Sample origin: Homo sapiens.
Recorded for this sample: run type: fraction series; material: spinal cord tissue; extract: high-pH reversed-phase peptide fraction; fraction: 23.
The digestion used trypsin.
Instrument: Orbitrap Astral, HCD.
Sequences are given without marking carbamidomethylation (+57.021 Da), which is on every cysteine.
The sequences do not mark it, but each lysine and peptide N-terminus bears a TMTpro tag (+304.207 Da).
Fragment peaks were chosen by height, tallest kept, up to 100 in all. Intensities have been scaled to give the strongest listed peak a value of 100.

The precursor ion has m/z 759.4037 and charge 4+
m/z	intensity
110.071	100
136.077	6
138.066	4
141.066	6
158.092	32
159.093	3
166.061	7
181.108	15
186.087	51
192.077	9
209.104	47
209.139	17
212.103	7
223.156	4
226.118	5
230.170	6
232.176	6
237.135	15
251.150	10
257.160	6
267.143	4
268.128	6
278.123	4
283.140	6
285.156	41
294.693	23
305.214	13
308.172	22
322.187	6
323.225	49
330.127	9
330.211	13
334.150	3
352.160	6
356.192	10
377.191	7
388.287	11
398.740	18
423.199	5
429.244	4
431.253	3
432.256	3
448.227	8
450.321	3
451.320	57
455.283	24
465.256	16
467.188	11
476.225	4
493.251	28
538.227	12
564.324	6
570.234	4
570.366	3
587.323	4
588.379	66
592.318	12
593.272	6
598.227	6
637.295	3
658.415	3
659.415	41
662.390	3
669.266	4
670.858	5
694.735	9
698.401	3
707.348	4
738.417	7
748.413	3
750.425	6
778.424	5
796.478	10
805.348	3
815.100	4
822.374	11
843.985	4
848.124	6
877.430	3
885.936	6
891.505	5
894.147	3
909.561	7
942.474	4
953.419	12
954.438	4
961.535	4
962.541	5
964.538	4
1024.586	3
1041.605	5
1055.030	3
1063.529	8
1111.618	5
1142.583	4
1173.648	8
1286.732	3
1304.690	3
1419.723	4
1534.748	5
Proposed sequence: NAVAHVDDMPNALSALSDLHAHK
ID confidence: highly likely, 90%
Mods: only the fixed ones; Molecular formula: C119[13C]14H214N34[15N]4O40S; Matched intensity: 40%; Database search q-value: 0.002; From protein: Hemoglobin subunit alpha (HBA1, P69905); Location: 69-91; Taxon: Homo sapiens; Peptide ends: one end was not made by the enzyme; Order taken from the database: N1-L16
Identified fragments:
imm H	110.071
internal PNA	283.140
y2²⁺	294.693
intact tag	305.214
internal VAH	308.172
internal LHA	322.187
internal VDD	330.127
y3²⁺	330.211
internal HVD	352.160
y4²⁺	398.740
internal AHVD	423.199
y1	451.320
y5²⁺	455.283
internal HVDD	467.188
y2-H2O	570.366
y2	588.379
y3	659.415
y4	796.478
y5	909.561
y6	1024.586
b18²⁺	1063.529
y7	1111.618